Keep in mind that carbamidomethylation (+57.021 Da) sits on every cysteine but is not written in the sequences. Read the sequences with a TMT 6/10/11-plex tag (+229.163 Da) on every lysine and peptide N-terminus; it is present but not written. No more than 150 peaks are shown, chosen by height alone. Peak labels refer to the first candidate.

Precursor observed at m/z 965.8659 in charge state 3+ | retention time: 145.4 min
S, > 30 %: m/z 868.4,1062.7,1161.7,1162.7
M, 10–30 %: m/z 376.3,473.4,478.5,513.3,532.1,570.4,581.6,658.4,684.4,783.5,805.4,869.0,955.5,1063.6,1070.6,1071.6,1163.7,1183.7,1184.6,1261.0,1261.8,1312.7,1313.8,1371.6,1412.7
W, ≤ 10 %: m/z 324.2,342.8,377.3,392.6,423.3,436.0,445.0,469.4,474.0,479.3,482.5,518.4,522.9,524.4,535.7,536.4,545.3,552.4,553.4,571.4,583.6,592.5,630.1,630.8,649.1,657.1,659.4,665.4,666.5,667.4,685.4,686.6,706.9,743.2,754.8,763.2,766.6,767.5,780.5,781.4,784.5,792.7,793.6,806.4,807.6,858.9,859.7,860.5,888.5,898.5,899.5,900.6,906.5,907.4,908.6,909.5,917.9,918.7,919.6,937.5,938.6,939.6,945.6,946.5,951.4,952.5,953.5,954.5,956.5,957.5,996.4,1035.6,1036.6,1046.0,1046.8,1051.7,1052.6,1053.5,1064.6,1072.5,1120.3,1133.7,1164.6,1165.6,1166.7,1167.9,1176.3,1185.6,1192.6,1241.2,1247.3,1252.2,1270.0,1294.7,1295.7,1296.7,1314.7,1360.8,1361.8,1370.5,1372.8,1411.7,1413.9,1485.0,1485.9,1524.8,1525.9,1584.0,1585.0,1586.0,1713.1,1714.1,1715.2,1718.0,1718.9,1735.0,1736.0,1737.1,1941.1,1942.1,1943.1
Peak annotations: b9 1161.7, b9 M+1 1162.7, b8 1062.7, y14^2+ 868.4, y8 1070.6, b8 M+1 1063.6, y7^2+ 478.5, y4 684.4, y8 M+1 1071.6, b8^2+ 532.1, b22^2+ 1261.0, b4 658.4, y10 1312.7, y3 570.4, y7 955.5, y1 376.3, b9^2+ 581.6, y9 1183.7, y5 783.5, b5 805.4, y2 513.3, b12^2+ 743.2, y4 M+1 685.4, y7 M+1 956.5, b10^2+ 630.1, y11 1411.7, y3-H2O 552.4, b6 906.5, b16 M+1 1942.1, y5 M+1 784.5, y14 1735.0, b5 M+1 806.4, y8-NH3 1053.5, b7-H2O 945.6, b4 M+1 659.4, b16 1941.1, y3 M+1 571.4, b3 545.3, y6 898.5, y9-NH3 1166.7, b6-H2O 888.5, y10-H2O 1294.7, b14 M+1 1714.1, y7-NH3 938.6, y4-H2O 666.5, b13 1584.0, b12 1485.0, b13 M+1 1585.0, y20^2+ 1176.3, b14 1713.1, y12 1524.8, y1 M+1 377.3
Proposed peptides:
1. GEELFTGVVPILVELDGDVNGHK (0.99)
PTMs: only the fixed ones | Elemental formula: C125[13C]8H213N29[15N]2O40 | Monoisotopic mass: 2894.5795 Da | Precursor mass error: -1.3 ppm | Share of listed intensity explained: 60% | Backbone bonds with an ion: 19 of 22 | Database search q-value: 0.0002 | Organism: Aequorea victoria | Observed mass: 2894.576 Da

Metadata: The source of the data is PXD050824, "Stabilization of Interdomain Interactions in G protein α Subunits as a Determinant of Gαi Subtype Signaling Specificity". The biological material was derived from Homo sapiens. Proteins were subjected to digestion with trypsin. Fragment spectra were generated by CID and measured on Orbitrap Fusion. Fragment m/z values are accurate only to about 0.5.